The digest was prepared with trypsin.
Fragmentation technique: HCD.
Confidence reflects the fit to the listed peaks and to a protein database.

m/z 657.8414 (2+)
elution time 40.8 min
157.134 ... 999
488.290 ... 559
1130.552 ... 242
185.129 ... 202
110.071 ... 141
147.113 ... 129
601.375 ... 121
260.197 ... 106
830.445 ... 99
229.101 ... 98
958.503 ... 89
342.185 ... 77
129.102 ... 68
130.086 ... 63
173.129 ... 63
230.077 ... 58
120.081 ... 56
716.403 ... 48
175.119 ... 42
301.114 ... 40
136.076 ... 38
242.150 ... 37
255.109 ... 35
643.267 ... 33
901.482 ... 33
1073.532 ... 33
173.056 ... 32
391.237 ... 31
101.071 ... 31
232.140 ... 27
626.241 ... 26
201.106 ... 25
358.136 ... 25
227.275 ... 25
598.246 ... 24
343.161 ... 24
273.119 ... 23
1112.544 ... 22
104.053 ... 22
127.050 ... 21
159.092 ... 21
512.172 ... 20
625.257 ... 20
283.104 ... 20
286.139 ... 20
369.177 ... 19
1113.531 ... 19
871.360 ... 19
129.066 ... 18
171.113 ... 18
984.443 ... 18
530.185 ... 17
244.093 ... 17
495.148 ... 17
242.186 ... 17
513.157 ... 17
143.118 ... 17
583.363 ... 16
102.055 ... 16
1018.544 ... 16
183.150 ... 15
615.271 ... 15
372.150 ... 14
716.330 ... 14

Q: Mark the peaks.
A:
- y1 +K, 147.113
- y2 +I, 260.197
- y3 +M, 391.237
- y4 +P, 488.290
- y5 +L, 601.375
- y6 +D, 716.403
- y7 +N, 830.445
- y8 +A, 901.482
- y9 +G, 958.503
- y10 +D, 1073.532
- y11 +G, 1130.552
- b2 +AI, 185.129
- b3 +G, 242.150
- y1-H2O, 129.102
- y1-NH3, 130.086
- y2-H2O, 242.186
- y11-H2O, 1112.544
- y11-NH3, 1113.531
- a2, 157.134
- int(GA-CO), 101.071
- int(GA), 129.066
- int(IG-CO), 143.118
- int(IG), 171.113
- int(GD), 173.056
- int(PM-CO), 201.106
- int(PM), 229.101
- int(ND), 230.077
- int(DGA), 244.093
- int(IGD), 286.139
- int(AND), 301.114
- int(LPM), 342.185
- int(NDL), 343.161
- int(DGAN), 358.136
- imm. M, 104.053

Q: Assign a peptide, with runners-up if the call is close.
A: AIGDGANDLPMIK
Confidence: high, 99%
Other possibilities: none in contention

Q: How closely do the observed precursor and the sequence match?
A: The theoretical value, m/z 657.8397, yields a relative error of +2.5 ppm.

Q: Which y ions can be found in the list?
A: y1, y2, y3, y4, y5, y6, y7, y8, y9, y10 and y11.

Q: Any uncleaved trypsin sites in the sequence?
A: No missed sites.